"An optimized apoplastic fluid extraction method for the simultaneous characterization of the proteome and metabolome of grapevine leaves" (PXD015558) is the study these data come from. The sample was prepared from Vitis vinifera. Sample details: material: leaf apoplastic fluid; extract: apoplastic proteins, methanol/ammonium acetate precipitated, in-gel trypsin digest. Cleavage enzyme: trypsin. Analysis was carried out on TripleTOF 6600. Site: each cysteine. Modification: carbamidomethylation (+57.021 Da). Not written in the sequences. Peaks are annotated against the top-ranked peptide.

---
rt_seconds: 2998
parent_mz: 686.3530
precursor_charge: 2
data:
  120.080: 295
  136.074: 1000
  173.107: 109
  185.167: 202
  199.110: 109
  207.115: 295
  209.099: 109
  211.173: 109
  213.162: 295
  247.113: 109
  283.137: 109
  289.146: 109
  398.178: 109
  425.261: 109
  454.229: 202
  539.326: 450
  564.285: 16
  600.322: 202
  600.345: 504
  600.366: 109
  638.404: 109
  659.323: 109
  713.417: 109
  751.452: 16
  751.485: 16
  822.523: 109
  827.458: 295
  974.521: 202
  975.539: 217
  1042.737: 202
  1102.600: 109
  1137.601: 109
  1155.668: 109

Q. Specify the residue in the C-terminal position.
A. Lysine, i.e. K.

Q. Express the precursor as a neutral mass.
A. Using (m/z − 1.00728) × 2, the mass is 1370.691 Da.

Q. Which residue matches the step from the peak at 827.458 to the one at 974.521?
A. Observed 147.063, residue mass 147.068, matched to phenylalanine (F).

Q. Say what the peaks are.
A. y(5) 600.345 | y(6) +L 713.417 | y(7) +N 827.458 | y(8) +F 974.521 | y(9) +Y 1137.601 | b(3) +SFY 398.178 | a(2) 207.115 | internal-NLPE 454.229 | immonium F 120.080 | immonium Y 136.074 | y(8) 13C 975.539

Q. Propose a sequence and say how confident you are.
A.
  SFYFNLPEVQK, probability 0.99

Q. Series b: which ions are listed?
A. b3.

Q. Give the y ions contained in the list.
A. y5, y6, y7, y8 and y9.

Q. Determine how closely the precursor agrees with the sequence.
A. Referenced to the computed m/z of 686.3508, the error is +3.2 ppm.